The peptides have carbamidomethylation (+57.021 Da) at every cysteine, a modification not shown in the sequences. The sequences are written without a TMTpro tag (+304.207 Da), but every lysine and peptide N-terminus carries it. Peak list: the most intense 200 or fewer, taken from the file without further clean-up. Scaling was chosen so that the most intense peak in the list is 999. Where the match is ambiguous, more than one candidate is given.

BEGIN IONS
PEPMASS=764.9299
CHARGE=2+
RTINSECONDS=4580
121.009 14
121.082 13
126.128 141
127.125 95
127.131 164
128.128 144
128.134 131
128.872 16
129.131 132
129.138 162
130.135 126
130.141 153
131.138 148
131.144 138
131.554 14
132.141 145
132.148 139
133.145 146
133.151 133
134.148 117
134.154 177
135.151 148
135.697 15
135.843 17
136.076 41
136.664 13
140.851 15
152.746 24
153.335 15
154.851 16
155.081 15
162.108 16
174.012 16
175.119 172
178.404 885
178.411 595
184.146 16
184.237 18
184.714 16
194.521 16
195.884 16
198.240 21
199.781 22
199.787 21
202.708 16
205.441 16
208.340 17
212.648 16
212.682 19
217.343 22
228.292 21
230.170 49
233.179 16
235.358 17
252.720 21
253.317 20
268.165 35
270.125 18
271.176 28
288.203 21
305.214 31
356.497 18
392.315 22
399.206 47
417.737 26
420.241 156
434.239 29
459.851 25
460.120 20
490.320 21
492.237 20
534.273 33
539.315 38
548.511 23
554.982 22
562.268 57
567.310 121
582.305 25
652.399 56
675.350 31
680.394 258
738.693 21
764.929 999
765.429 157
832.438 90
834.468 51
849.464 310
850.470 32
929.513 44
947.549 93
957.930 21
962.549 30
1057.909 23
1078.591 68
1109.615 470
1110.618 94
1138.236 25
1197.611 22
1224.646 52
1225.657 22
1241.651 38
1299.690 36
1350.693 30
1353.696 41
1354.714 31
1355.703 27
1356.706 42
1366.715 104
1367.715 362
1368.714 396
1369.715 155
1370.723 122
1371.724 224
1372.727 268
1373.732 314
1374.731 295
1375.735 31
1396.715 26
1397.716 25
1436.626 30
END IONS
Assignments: 126.13: reporter ion | 127.13: reporter ion | 127.13: reporter ion | 128.13: reporter ion | 128.13: reporter ion | 129.13: reporter ion | 129.14: reporter ion | 130.14: reporter ion | 130.14: reporter ion | 131.14: reporter ion | 131.14: reporter ion | 132.14: reporter ion | 132.15: reporter ion | 133.15: reporter ion | 133.15: reporter ion | 134.15: reporter ion | 134.15: reporter ion | 135.15: reporter ion | 136.08: immonium Y | 175.12: y1 | 268.17: internal-IPG | 271.18: y2-NH3 | 288.20: y2 | 305.21: cleaved tag | 399.21: internal-PGLM | 420.24: b1 | 434.24: y3-NH3 | 539.32: a2 | 562.27: internal-PGLMY | 567.31: b2 | 582.31: y4 | 652.40: a3 | 675.35: internal-PGLMYI | 680.39: b3 | 764.93: precursor²⁺ | 765.43: precursor²⁺+i | 832.44: y7-NH3 | 834.47: b5 | 849.46: y7 | 850.47: y7+i | 947.55: b6 | 962.55: y8 | 1078.59: b7 | 1109.62: y9 | 1110.62: y9+i | 1241.65: b8
Leading candidate: DFIPGLMYIR
Estimated confidence: 0.99
Modified residues: only the fixed ones
Monoisotopic mass: 1527.8444 Da
Explained intensity: 54%
Bond coverage: 8 of 9
From protein: E3 ubiquitin-protein ligase HERC2 (HERC2, O95714)
Observed mass: 1527.845 Da
Order not fixed by the main ion series: P4-G5

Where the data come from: The sample material stems from Homo sapiens. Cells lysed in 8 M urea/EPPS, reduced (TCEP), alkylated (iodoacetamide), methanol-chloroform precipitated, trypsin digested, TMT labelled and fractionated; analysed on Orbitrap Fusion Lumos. Digestion: trypsin. Setup: Orbitrap Fusion Lumos, HCD.